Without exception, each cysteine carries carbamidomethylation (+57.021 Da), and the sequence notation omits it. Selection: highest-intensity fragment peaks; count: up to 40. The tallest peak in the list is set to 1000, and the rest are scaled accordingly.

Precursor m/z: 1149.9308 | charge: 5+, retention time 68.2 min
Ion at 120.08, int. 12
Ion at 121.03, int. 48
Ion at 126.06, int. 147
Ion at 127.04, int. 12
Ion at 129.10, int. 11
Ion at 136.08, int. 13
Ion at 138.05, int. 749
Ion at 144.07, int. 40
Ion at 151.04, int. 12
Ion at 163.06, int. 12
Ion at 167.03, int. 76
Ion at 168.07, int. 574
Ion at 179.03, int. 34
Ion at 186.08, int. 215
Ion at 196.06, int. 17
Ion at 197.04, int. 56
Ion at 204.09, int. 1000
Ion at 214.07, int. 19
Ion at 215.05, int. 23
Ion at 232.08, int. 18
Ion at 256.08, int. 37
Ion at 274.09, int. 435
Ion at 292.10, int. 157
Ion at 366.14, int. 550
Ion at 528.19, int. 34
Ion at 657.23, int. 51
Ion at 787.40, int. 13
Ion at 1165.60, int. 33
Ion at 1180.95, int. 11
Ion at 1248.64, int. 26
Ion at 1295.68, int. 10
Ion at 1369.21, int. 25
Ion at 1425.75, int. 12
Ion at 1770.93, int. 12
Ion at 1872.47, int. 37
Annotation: none made
What it could be: none found

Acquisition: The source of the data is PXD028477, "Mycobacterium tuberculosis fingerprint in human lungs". Species listed for the study: Homo sapiens and Mycobacterium tuberculosis H37Rv. Experimental condition: material: exhaled breath condensate; extract: total protein, trypsin digest. The proteins had been digested by trypsin. Instrument = Q Exactive HF-X.